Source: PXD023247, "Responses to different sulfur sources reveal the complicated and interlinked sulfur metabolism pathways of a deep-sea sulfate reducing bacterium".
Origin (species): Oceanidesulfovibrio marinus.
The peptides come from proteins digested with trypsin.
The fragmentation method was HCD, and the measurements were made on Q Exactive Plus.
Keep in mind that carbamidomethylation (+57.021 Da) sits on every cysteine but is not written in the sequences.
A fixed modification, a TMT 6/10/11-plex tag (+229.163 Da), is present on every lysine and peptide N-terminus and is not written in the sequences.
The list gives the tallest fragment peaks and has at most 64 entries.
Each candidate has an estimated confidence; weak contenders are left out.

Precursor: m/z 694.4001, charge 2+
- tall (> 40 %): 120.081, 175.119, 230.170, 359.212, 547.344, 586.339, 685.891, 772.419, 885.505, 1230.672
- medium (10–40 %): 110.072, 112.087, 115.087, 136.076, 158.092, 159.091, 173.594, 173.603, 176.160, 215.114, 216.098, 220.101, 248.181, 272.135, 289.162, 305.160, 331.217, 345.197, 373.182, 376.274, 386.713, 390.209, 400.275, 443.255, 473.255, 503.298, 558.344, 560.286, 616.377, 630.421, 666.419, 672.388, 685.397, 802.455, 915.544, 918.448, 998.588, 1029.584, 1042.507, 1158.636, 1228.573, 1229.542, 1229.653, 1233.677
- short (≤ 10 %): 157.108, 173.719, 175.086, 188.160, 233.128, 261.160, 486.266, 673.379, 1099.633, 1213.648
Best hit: ENLWLLTGGR
P(correct): 0.99
Modifications: only the fixed ones
Molecular formula: C60[13C]4H103N16[15N]O17
Precursor mass error: +2.5 ppm
Share of listed intensity explained: 57%
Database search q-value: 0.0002
Protein's organism: Oceanidesulfovibrio marinus
Neutral mass: 1386.786 Da
Ion assignments: 112.087 is imm(R-NH3) | 157.108 is y1-H2O | 158.092 is y1-NH3 | 159.091 is imm(W) | 175.119 is y1 | 215.114 is y2-NH3 | 216.098 is TGG internal | 230.170 is tag ion | 272.135 is y3-NH3 | 289.162 is y3 | 331.217 is a1 | 359.212 is b1 | 373.182 is y4-NH3 | 390.209 is y4 | 473.255 is b2 | 486.266 is y5-NH3 | 503.298 is y5 | 558.344 is a3 | 586.339 is b3 | 616.377 is y6 | 685.397 is precursor-H2O^2 | 685.891 is precursor-NH3^2 | 772.419 is b4 | 802.455 is y7 | 885.505 is b5 | 915.544 is y8 | 998.588 is b6 | 1029.584 is y9 | 1099.633 is b7